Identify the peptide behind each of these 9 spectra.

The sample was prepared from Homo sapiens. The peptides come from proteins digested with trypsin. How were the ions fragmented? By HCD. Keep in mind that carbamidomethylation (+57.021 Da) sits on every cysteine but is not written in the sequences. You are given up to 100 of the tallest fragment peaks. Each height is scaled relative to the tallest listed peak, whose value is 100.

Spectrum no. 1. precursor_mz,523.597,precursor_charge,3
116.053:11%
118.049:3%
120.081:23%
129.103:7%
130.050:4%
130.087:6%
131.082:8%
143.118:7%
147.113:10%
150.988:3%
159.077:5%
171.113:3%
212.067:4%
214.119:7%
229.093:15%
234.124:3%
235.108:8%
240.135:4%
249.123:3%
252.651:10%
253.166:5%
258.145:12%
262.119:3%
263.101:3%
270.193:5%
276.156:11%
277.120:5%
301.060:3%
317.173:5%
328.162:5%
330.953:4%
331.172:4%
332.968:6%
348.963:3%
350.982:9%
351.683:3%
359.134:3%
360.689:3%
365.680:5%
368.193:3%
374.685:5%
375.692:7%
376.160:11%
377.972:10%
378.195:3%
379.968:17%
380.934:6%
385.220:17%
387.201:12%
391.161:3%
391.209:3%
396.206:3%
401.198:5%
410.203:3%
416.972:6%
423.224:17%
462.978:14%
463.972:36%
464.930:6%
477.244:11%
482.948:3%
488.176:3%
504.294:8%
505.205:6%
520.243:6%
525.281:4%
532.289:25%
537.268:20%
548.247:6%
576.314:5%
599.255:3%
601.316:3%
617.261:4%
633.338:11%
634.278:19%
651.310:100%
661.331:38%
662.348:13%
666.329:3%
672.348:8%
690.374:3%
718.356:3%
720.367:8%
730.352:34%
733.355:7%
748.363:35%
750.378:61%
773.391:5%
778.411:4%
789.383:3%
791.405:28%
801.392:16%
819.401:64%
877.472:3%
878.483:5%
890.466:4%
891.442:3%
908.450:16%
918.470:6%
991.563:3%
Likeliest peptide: LRDFESAVNNFEK
Estimated confidence: 99%
Not ruled out: none in contention
Mods: none | Matched intensity: 72% | Source protein: Outer dynein arm-docking complex subunit 4 (ODAD4, Q96NG3) | Protein's organism: Homo sapiens | Order not shown by the fragments: L1-R2
Peak identities: 147.113 [y1], 276.156 [y2], 423.224 [y3], 537.268 [y4], 651.310 [y5], 750.378 [y6], 375.692 [y6²⁺], 908.450 [y8], 270.193 [b2], 385.220 [b3], 532.289 [b4], 661.331 [b5], 331.172 [b5²⁺], 748.363 [b6], 374.685 [b6²⁺], 819.401 [b7], 410.203 [b7²⁺], 918.470 [b8], 129.103 [y1-H2O], 130.087 [y1-NH3], 258.145 [y2-H2O], 520.243 [y4-NH3], 634.278 [y5-NH3], 733.355 [y6-NH3], 253.166 [b2-NH3], 368.193 [b3-NH3], 730.352 [b6-H2O], 365.680 [b6-H2O²⁺], 801.392 [b7-H2O], 401.198 [b7-H2O²⁺], 504.294 [a4], 633.338 [a5], 720.367 [a6], 791.405 [a7], 131.082 [SA-CO internal], 143.118 [AV-CO internal], 159.077 [SA internal], 171.113 [AV internal], 214.119 [VN internal], 229.093 [NN internal], 234.124 [NF-CO internal], 235.108 [DF-CO internal], 249.123 [FE-CO internal], 262.119 [NF internal], 263.101 [DF internal], 277.120 [FE internal], 328.162 [VNN internal], 376.160 [NNF internal], 391.161 [NFE internal], 505.205 [NNFE internal], 548.247 [RDFE internal], 120.081 [imm(F)]

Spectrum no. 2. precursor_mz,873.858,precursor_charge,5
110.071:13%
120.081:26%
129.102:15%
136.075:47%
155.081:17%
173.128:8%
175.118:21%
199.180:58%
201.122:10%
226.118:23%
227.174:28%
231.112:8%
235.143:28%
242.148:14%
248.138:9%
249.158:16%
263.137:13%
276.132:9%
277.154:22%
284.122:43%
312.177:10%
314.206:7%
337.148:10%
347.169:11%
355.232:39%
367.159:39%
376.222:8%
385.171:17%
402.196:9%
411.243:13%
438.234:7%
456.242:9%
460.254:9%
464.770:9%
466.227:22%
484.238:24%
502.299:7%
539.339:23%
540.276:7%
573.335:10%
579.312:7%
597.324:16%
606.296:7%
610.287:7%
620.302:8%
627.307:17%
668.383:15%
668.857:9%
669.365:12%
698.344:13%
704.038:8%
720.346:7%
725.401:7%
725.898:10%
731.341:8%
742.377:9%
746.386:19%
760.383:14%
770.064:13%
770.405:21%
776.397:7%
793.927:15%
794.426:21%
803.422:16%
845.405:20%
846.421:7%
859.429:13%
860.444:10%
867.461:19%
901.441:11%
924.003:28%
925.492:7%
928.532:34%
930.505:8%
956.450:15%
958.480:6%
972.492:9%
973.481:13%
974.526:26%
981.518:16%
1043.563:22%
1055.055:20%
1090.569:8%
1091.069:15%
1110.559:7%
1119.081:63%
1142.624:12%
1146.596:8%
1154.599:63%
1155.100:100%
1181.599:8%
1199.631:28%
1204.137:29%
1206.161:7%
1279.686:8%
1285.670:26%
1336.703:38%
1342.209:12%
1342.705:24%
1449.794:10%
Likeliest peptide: IIQFASGKEPQPGETVIYVAGAFDLFHIGHVDFLEKVHR
Estimated confidence: 99%
Not ruled out: none in contention
Mods: none | Matched intensity: 78% | Source protein: Ethanolamine-phosphate cytidylyltransferase (PCYT2, Q99447) | Protein's organism: Homo sapiens | Order not shown by the fragments: S6-E9, P10-Q11, P12-V16, F33-L34
Peak identities: 175.118 [y1], 312.177 [y2], 411.243 [y3], 539.339 [y4], 668.383 [y5], 928.532 [y7], 464.770 [y7²⁺], 1043.563 [y8], 1142.624 [y9], 1279.686 [y10], 1336.703 [y11], 668.857 [y11²⁺], 1449.794 [y12], 725.401 [y12²⁺], 793.927 [y13²⁺], 867.461 [y14²⁺], 924.003 [y15²⁺], 981.518 [y16²⁺], 1055.055 [y17²⁺], 1090.569 [y18²⁺], 1119.081 [y19²⁺], 746.386 [y19³⁺], 1154.599 [y20²⁺], 770.064 [y20³⁺], 1204.137 [y21²⁺], 1285.670 [y22²⁺], 1342.209 [y23²⁺], 227.174 [b2], 355.232 [b3], 502.299 [b4], 573.335 [b5], 974.526 [b9], 1199.631 [b11], 1146.596 [b32³⁺], 1110.559 [y19-NH3²⁺], 199.180 [a2], 155.081 [PG internal], 173.128 [TV-CO internal], 201.122 [TV internal], 226.118 [PQ internal], 235.143 [YV-CO internal], 242.148 [IQ internal], 248.138 [QF-CO internal], 249.158 [IY-CO internal], 263.137 [YV internal], 276.132 [QF internal], 277.154 [IY internal], 284.122 [PGE internal], 314.206 [TVI internal], 347.169 [QFA internal], 376.222 [VIY internal], 385.171 [PGET internal], 402.196 [SGKE internal], 460.254 [IQFA internal], 484.238 [PGETV internal], 597.324 [PGETVI internal], 110.071 [imm(H)], 120.081 [imm(F)], 136.075 [imm(Y)], 725.898 [y12²⁺ 13C], 770.405 [y20³⁺ 13C], 794.426 [y13²⁺ 13C], 1091.069 [y18²⁺ 13C], 1155.100 [y20²⁺ 13C], 1342.705 [y23²⁺ 13C]

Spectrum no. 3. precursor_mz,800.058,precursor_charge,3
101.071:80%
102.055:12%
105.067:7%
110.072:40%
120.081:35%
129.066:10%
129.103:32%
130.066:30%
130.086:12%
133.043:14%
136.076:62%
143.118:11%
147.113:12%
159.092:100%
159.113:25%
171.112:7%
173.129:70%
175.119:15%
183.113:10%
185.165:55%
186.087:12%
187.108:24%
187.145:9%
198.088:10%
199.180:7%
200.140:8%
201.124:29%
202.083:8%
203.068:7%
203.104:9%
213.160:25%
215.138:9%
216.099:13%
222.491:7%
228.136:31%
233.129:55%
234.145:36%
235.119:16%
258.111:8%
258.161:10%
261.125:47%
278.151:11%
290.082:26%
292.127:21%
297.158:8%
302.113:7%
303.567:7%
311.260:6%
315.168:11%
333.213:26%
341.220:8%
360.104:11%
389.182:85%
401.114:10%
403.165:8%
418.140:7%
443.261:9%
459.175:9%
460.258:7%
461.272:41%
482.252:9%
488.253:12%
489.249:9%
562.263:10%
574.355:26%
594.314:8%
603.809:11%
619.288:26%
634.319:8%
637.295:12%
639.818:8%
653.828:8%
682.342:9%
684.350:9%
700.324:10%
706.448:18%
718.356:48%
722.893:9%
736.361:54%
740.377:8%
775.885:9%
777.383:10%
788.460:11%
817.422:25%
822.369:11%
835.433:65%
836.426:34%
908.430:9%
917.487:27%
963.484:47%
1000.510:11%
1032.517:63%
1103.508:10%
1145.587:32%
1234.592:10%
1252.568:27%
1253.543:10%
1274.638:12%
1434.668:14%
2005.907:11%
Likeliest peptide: HPSVESVVQCEIDEDVIQVSK at M+1
Estimated confidence: 90%
Not ruled out: none in contention
Mods: only the fixed ones | Matched intensity: 43% | Source protein: Spermidine synthase (SRM, P19623) | Protein's organism: Homo sapiens | Order not shown by the fragments: H1-P2, S3-S6, D15-V16
Peak identities: 147.113 [y1], 234.145 [y2], 333.213 [y3], 461.272 [y4], 574.355 [y5], 788.460 [y7], 917.487 [y8], 1032.517 [y9], 1145.587 [y10], 1274.638 [y11], 1434.668 [y12], 235.119 [b2], 637.295 [b6], 736.361 [b7], 835.433 [b8], 963.484 [b9], 482.252 [b9²⁺], 562.263 [b10²⁺], 1252.568 [b11], 129.103 [y1-H2O], 130.086 [y1-NH3], 443.261 [y4-H2O], 619.288 [b6-H2O], 718.356 [b7-H2O], 817.422 [b8-H2O], 297.158 [QVS-H2O internal], 315.168 [QVS internal], 341.220 [VIQ internal], 360.104 [DED internal], 403.165 [CEI internal], 418.140 [QCE internal], 459.175 [DEDV internal], 101.071 [imm(Q)], 102.055 [imm(E)], 110.072 [imm(H)], 133.043 [imm(C(cam))]

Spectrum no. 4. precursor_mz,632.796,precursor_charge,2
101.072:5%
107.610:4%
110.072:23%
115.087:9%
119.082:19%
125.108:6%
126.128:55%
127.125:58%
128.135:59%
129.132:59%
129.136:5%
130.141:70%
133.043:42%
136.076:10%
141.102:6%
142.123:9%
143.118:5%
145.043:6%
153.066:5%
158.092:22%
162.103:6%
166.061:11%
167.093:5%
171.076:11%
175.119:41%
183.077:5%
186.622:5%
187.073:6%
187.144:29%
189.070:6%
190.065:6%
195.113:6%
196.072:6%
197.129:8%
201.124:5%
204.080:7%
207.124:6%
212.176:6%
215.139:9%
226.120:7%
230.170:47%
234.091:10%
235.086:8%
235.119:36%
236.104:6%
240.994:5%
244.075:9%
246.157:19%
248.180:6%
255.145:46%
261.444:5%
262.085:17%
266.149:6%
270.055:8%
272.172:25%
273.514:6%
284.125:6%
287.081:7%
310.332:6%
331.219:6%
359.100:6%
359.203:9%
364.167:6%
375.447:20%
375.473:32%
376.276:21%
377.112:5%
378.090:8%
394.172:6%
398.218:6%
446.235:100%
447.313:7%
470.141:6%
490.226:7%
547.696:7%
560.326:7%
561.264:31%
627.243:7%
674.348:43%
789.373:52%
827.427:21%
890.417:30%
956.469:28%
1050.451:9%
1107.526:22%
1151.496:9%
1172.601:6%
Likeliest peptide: LTCTDLDSSPR
Estimated confidence: 99%
Not ruled out: none in contention
Mods: only the fixed ones | Matched intensity: 35% | Source protein: Cadherin-related family member 3 (CDHR3, Q6ZTQ4) | Protein's organism: Homo sapiens | Order not shown by the fragments: none
Peak identities: 175.119 [y1], 272.172 [y2], 359.203 [y3], 446.235 [y4], 561.264 [y5], 674.348 [y6], 789.373 [y7], 890.417 [y8], 1050.451 [y9], 1151.496 [y10], 215.139 [b2], 158.092 [y1-NH3], 255.145 [y2-NH3], 197.129 [b2-H2O], 187.144 [a2], 359.100 [CTD-H2O internal], 377.112 [CTD internal], 133.043 [imm(C(cam))]

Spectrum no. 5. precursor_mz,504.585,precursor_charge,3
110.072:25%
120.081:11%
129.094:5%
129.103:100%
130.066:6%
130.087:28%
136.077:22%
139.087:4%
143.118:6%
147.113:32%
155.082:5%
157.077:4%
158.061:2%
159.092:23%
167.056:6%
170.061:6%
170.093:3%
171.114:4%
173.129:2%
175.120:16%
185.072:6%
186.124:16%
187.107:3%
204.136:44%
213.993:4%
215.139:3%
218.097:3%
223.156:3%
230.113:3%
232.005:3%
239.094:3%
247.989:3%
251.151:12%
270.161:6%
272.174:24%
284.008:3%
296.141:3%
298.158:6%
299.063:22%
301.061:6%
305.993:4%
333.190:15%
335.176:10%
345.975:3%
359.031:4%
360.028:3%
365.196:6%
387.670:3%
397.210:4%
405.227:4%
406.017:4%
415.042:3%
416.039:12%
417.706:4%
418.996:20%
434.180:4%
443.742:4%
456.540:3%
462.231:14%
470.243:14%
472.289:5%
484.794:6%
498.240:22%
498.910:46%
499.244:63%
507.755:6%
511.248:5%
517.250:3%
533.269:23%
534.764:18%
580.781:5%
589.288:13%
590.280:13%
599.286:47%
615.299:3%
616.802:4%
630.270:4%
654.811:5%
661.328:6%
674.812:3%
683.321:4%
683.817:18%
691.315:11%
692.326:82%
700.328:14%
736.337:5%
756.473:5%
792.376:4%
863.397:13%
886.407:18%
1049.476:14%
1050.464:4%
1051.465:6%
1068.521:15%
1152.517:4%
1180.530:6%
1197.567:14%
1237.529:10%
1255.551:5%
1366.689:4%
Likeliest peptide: KWEEGRIDYMGK
Estimated confidence: 99%
Not ruled out: none in contention
Mods: none | Matched intensity: 57% | Source protein: Glycogenin-2 (GYG2, O15488) | Protein's organism: Homo sapiens | Order not shown by the fragments: G5-D8
Peak identities: 147.113 [y1], 204.136 [y2], 335.176 [y3], 498.240 [y4], 470.243 [y8²⁺], 1068.521 [y9], 534.764 [y9²⁺], 1197.567 [y10], 599.286 [y10²⁺], 692.326 [y11²⁺], 507.755 [b8²⁺], 589.288 [b9²⁺], 654.811 [b10²⁺], 683.321 [b11²⁺], 129.103 [y1-H2O], 130.087 [y1-NH3], 186.124 [y2-H2O], 187.107 [y2-NH3], 1180.530 [y10-NH3], 590.280 [y10-H2O²⁺], 683.817 [y11-NH3²⁺], 298.158 [b2-NH3], 499.244 [b8-NH3²⁺], 580.781 [b9-NH3²⁺], 674.812 [b11-NH3²⁺], 498.910 [precursor-NH3³⁺], 136.077 [imm(Y)], 159.092 [imm(W)]

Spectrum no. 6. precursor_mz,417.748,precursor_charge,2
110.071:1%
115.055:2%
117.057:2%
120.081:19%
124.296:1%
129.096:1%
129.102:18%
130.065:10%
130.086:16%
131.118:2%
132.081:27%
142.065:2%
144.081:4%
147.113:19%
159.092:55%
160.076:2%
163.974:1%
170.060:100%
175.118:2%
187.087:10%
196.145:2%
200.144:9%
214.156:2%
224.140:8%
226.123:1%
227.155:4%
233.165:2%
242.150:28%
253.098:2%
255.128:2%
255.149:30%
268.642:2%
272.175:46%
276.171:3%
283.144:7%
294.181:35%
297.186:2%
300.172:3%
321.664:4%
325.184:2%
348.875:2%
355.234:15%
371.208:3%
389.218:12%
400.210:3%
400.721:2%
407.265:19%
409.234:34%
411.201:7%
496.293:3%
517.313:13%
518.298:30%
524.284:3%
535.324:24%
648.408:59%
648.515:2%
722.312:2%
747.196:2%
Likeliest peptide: WIQLFK
Estimated confidence: 99%
Not ruled out: none in contention
Mods: none | Matched intensity: 64% | Source protein: Ubiquitin-protein ligase E3C (UBE3C, Q15386) | Protein's organism: Homo sapiens | Order not shown by the fragments: none
Peak identities: 147.113 [y1], 294.181 [y2], 407.265 [y3], 535.324 [y4], 648.408 [y5], 300.172 [b2], 129.102 [y1-H2O], 130.086 [y1-NH3], 276.171 [y2-H2O], 517.313 [y4-H2O], 518.298 [y4-NH3], 411.201 [b3-NH3], 524.284 [b4-NH3], 272.175 [a2], 409.234 [precursor-NH3²⁺], 214.156 [IQ-CO internal], 242.150 [IQ internal], 355.234 [IQL internal], 389.218 [QLF internal], 120.081 [imm(F)], 159.092 [imm(W)]

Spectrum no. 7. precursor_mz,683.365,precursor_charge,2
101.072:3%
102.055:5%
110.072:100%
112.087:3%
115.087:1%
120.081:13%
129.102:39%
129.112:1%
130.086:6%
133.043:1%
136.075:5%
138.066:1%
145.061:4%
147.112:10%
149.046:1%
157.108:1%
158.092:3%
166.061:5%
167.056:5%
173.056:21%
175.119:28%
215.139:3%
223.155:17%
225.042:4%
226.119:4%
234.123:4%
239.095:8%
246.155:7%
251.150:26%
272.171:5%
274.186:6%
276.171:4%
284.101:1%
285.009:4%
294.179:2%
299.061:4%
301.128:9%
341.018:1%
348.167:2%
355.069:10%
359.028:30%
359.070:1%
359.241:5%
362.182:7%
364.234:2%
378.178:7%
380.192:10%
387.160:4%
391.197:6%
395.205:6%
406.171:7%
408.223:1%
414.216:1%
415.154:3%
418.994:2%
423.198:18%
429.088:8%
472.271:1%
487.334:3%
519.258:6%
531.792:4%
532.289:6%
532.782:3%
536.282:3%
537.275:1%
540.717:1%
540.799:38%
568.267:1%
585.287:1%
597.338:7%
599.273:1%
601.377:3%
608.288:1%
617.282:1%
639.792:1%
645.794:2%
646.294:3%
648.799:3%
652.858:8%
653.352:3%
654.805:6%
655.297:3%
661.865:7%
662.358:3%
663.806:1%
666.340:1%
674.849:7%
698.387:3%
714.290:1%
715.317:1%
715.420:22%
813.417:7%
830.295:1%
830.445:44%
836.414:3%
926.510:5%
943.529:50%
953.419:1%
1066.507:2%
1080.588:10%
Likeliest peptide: [+43.0058]-ELHLDNNKLAR
Estimated confidence: 99%
Not ruled out: none in contention
Mods: carbamylation on the N-terminus | Matched intensity: 59% | Source protein: Biglycan (BGN, P21810) | Protein's organism: Homo sapiens | Order not shown by the fragments: none
Peak identities: 175.119 [y1], 246.155 [y2], 359.241 [y3], 487.334 [y4], 601.377 [y5], 715.420 [y6], 830.445 [y7], 943.529 [y8], 472.271 [y8²⁺], 1080.588 [y9], 540.799 [y9²⁺], 597.338 [y10²⁺], 173.056 [b1], 423.198 [b3], 536.282 [b4], 157.108 [y1-H2O], 158.092 [y1-NH3], 698.387 [y6-NH3], 813.417 [y7-NH3], 926.510 [y8-NH3], 531.792 [y9-H2O²⁺], 532.289 [y9-NH3²⁺], 145.061 [a1], 395.205 [a3], 674.849 [precursor-NH3²⁺], 223.155 [LH-CO internal], 251.150 [LH internal], 364.234 [LHL internal], 102.055 [imm(E)], 110.072 [imm(H)], 112.087 [imm(R-NH3)], 129.112 [imm(R)]

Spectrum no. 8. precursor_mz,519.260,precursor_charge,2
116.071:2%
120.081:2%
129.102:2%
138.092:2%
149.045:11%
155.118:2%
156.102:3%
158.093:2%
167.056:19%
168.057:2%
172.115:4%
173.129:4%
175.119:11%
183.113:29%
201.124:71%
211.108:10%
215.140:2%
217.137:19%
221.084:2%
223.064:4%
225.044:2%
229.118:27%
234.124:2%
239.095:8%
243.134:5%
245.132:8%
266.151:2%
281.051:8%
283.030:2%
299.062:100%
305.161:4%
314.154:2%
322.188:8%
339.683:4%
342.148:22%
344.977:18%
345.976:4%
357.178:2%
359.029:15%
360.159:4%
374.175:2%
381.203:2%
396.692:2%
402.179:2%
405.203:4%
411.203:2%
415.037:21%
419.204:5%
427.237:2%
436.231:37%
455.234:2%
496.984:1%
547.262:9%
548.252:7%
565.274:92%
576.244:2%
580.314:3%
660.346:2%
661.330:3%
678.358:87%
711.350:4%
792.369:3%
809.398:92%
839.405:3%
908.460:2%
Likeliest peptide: EVMLENFR
Estimated confidence: 99%
Not ruled out: none in contention
Mods: none | Matched intensity: 65% | Order not shown by the fragments: none
Peak identities: 175.119 [y1], 322.188 [y2], 436.231 [y3], 565.274 [y4], 678.358 [y5], 339.683 [y5²⁺], 809.398 [y6], 405.203 [y6²⁺], 908.460 [y7], 229.118 [b2], 360.159 [b3], 158.093 [y1-NH3], 305.161 [y2-NH3], 419.204 [y3-NH3], 547.262 [y4-H2O], 548.252 [y4-NH3], 660.346 [y5-H2O], 661.330 [y5-NH3], 792.369 [y6-NH3], 396.692 [y6-NH3²⁺], 211.108 [b2-H2O], 342.148 [b3-H2O], 455.234 [b4-H2O], 201.124 [a2], 215.140 [LE-CO internal], 217.137 [ML-CO internal], 243.134 [LE internal], 245.132 [ML internal], 357.178 [LEN internal], 374.175 [MLE internal], 120.081 [imm(F)]

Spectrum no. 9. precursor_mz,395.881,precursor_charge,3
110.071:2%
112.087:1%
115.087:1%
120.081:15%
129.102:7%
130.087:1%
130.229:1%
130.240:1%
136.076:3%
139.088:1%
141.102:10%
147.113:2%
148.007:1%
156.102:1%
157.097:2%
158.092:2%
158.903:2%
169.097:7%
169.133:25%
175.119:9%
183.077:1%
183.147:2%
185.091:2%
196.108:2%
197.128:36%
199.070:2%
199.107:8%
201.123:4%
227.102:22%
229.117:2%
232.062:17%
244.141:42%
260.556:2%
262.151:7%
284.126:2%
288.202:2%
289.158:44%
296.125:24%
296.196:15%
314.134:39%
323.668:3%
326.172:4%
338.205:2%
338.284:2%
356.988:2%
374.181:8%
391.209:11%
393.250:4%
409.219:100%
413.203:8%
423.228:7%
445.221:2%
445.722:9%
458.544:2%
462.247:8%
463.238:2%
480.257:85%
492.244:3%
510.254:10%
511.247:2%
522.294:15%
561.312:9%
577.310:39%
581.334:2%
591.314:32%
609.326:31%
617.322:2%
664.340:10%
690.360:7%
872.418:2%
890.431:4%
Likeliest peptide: VPVPESPAFSR
Estimated confidence: 98%
Not ruled out: none in contention
Mods: none | Matched intensity: 86% | Source protein: Killer cell lectin-like receptor subfamily G member 2 (KLRG2, A4D1S0) | Protein's organism: Homo sapiens | Order not shown by the fragments: V1-P2
Peak identities: 175.119 [y1], 262.151 [y2], 409.219 [y3], 480.257 [y4], 577.310 [y5], 289.158 [y5²⁺], 664.340 [y6], 890.431 [y8], 445.722 [y8²⁺], 197.128 [b2], 296.196 [b3], 393.250 [b4], 522.294 [b5], 609.326 [b6], 158.092 [y1-NH3], 244.141 [y2-H2O], 391.209 [y3-H2O], 196.108 [y3-H2O²⁺], 462.247 [y4-H2O], 323.668 [y6-H2O²⁺], 872.418 [y8-H2O], 591.314 [b6-H2O], 169.133 [a2], 141.102 [PA-CO internal], 157.097 [SP-CO internal], 169.097 [PA internal], 185.091 [SP internal], 199.107 [PE-CO internal], 227.102 [PE internal], 296.125 [PES-H2O internal], 314.134 [PES internal], 326.172 [VPE internal], 413.203 [VPES internal], 510.254 [PVPES internal], 112.087 [imm(R-NH3)], 120.081 [imm(F)]